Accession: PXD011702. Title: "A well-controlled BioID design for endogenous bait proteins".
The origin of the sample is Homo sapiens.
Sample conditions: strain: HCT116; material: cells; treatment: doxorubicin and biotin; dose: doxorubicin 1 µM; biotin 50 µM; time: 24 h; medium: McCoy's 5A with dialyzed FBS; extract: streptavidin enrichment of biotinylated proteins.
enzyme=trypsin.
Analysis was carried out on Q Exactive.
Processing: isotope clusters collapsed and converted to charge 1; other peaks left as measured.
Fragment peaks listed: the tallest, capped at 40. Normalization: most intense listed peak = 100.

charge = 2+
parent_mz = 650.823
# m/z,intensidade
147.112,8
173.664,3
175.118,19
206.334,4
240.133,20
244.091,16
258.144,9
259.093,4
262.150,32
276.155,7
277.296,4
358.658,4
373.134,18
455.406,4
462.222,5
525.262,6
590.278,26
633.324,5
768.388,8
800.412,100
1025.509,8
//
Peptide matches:
- GGEEKPIGAGEEK (near certain)
Formula: C54H89N15O22
Calculated mass: 1299.6307 Da
Matched intensity: 67%
Source protein: Threonine--tRNA ligase 1, cytoplasmic (TARS1, P26639)
Location: 14-26
Species: Homo sapiens
Measured neutral mass: 1299.631 Da
What each peak is:
m/z 147.112: y1
m/z 244.091: b3
m/z 258.144: y2-H2O
m/z 259.093: internal EE
m/z 276.155: y2
m/z 373.134: b4
m/z 462.222: y4
m/z 525.262: internal PIGAGE
m/z 590.278: y6
m/z 768.388: b8
m/z 800.412: y8